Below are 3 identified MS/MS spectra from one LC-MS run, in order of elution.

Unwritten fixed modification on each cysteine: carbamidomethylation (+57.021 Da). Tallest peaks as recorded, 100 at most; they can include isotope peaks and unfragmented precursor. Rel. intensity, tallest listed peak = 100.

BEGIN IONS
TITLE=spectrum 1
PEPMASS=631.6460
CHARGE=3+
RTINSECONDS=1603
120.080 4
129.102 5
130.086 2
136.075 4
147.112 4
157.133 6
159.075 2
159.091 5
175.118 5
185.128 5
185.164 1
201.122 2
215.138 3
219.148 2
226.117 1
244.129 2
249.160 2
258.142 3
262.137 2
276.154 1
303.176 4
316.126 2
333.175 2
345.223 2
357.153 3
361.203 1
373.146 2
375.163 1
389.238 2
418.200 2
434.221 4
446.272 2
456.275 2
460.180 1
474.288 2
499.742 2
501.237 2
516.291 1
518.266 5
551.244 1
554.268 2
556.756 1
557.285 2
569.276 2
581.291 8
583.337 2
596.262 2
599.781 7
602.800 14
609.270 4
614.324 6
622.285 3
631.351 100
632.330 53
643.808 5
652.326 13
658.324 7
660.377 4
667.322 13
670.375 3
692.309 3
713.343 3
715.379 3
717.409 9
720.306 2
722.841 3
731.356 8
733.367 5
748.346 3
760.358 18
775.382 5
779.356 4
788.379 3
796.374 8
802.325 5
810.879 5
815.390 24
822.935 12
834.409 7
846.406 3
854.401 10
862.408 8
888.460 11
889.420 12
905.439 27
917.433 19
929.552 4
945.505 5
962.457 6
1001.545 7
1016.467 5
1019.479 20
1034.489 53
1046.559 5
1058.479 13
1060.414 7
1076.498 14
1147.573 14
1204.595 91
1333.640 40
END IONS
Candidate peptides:
1) IASTWEGIEACRELEK as its M+1 isotope | confident
Annotation: y1-H2O = 129.102 | y1-NH3 = 130.086 | y1 = 147.112 | a2 = 157.133 | int. AS = 159.075 | immonium W = 159.091 | b2 = 185.128 | y2-H2O = 258.142 | y2 = 276.154 | int. WE = 316.126 | int. STW-H2O = 357.153 | int. WEG = 373.146 | int. STW = 375.163 | y3 = 389.238 | y10^2 = 602.800 | y11^2 = 667.322 | y12^2 = 760.358 | y13^2 = 810.879 | y6 = 834.409 | y14^2 = 854.401 | y7 = 905.439 | y8 = 1034.489 | y9 = 1147.573 | y10 = 1204.595 | y11 = 1333.640

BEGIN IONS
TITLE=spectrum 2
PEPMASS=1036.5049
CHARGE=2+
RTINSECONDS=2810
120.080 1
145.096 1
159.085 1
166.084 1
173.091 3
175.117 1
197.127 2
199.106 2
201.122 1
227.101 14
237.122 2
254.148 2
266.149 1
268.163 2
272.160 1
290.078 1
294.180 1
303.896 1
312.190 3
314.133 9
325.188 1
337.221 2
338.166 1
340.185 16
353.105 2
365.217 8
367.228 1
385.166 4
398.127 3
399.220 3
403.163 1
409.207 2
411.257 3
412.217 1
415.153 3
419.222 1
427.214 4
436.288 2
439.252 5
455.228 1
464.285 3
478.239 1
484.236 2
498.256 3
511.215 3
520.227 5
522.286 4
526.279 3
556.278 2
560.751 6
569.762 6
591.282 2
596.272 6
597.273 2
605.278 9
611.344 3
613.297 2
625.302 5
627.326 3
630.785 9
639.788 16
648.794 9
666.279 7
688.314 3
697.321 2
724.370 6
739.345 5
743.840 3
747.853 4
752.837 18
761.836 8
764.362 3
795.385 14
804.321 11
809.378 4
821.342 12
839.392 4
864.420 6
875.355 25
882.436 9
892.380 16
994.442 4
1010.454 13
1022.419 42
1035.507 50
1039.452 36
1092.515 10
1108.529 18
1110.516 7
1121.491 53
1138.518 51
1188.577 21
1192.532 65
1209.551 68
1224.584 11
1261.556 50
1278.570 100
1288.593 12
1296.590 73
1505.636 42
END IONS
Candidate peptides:
1) QDGNPATHAFVASPEIVTAF | confident
Annotation: immonium F = 120.080 | int. AT-CO = 145.096 | y1 = 166.084 | int. AT = 173.091 | int. PE-CO = 199.106 | int. VT = 201.122 | int. PE = 227.101 | y2 = 237.122 | int. VTA-H2O = 254.148 | int. VTA = 272.160 | int. SPE = 314.133 | y3 = 338.166 | int. PEI = 340.185 | int. ASPE = 385.166 | b4-NH3 = 398.127 | b4 = 415.153 | y4-H2O = 419.222 | int. SPEI = 427.214 | int. PEIV = 439.252 | int. PATHA = 478.239 | b10-H2O^2 = 511.215 | b10^2 = 520.227 | b11-H2O^2 = 560.751 | b11^2 = 569.762 | b12-H2O^2 = 596.272 | b12^2 = 605.278 | int. PATHAF = 625.302 | b13-H2O^2 = 639.788 | b13^2 = 648.794 | b7-H2O = 666.279 | b14-H2O^2 = 688.314 | b14^2 = 697.321 | b15-H2O^2 = 752.837 | b15^2 = 761.836 | b8-NH3 = 804.321 | b16-H2O^2 = 809.378 | b8 = 821.342 | b9-NH3 = 875.355 | b9 = 892.380 | b10-NH3 = 1022.419 | b10 = 1039.452 | a11 = 1110.516 | b11-NH3 = 1121.491 | b11 = 1138.518 | b12-NH3 = 1192.532 | b12 = 1209.551 | b13-H2O = 1278.570 | b13 = 1296.590 | b15-NH3 = 1505.636

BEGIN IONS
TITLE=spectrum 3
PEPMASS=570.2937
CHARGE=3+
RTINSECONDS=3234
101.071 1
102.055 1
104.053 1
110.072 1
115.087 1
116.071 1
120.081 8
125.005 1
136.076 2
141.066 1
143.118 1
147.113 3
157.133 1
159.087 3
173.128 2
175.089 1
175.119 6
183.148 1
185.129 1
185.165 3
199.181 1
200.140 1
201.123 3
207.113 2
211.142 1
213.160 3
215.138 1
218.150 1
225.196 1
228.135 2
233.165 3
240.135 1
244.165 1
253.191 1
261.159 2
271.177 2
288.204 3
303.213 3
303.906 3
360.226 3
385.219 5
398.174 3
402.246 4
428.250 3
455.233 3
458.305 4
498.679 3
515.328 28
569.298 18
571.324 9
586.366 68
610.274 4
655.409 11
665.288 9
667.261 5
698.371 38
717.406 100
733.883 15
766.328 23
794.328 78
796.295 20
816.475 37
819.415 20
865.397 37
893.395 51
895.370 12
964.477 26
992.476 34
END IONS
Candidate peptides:
1) AGNASLEEVVMAINLR with a sodium ion in place of a proton (+21.982 Da); the site is not settled | fairly confident
Annotation: a2 = 101.071 | immonium E = 102.055 | immonium M = 104.053 | int. AI-CO = 157.133 | int. SL-CO = 173.128 | y1 = 175.119 | int. AI = 185.129 | int. IN-CO = 200.140 | int. SL = 201.123 | int. IN = 228.135 | y2-NH3 = 271.177 | y2 = 288.204 | y3-NH3 = 385.219 | y3 = 402.246 | y4 = 515.328 | y5 = 586.366 | b7 = 665.288 | y12^2 = 698.371 | y6 = 717.406 | y13^2 = 733.883 | a8 = 766.328 | b8 = 794.328 | y7 = 816.475 | y15^2 = 819.415 | a9 = 865.397 | b9 = 893.395 | b10 = 992.476

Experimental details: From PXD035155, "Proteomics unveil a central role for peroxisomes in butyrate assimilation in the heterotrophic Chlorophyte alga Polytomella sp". The sample analysed here came from Polytomella sp. SAG 198.80. The sample: strain: SAG 198.80; material: cells; medium: HAP medium with acetate (1 gC/L); time: exponential growth phase. Protease for the digest: trypsin. The experiment used Q Exactive HF as its mass spectrometer.